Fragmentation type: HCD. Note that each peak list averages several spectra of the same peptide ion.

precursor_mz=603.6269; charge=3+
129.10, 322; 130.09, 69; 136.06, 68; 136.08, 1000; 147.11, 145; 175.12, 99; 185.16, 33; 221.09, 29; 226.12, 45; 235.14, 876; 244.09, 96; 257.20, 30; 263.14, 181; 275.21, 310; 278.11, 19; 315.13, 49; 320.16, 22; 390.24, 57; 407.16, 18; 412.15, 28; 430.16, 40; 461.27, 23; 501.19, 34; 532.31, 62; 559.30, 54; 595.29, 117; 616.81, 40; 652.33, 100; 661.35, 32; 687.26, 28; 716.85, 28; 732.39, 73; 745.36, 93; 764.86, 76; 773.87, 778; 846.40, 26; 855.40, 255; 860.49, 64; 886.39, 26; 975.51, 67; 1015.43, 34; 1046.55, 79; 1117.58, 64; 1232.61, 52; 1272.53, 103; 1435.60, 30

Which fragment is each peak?
y1 +K = 147.11; y2 +K = 275.21; y3 +N[Deamidated] = 390.24; y4 +A = 461.27; y5 +A = 532.31; y6 +E = 661.35; y7 +A = 732.39; y8 +K = 860.49; y9 +D = 975.51; y10 +A = 1046.55; y11 +A = 1117.58; y11^2 = 559.30; y12 +D = 1232.61; y12^2 = 616.81; y13^2 +A = 652.33; y14^2 +E = 716.85; y15^2 +G = 745.36; y16^2 +G = 773.87; y17^2 +Y = 855.40; b2 +VY = 263.14; b3 +G = 320.16; y1-H2O = 129.10; y1-NH3 = 130.09; y2-H2O = 257.20; y16-H2O^2 = 764.86; y17-H2O^2 = 846.40; a2 = 235.14; int YG = 221.09; int GGE = 244.09; int YGG = 278.11; int GGEA = 315.13; int YGGE = 407.16; Imm-Y = 136.08

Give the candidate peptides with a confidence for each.
1) VYGGEADAADKAEAAN[Deamidated]KK, almost certain, 99%

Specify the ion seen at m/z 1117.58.
The signal at m/z 1117.58 corresponds to y11, namely the last 11 residues (AADKAEAANKK), charge 1+.

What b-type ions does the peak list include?
b2 and b3.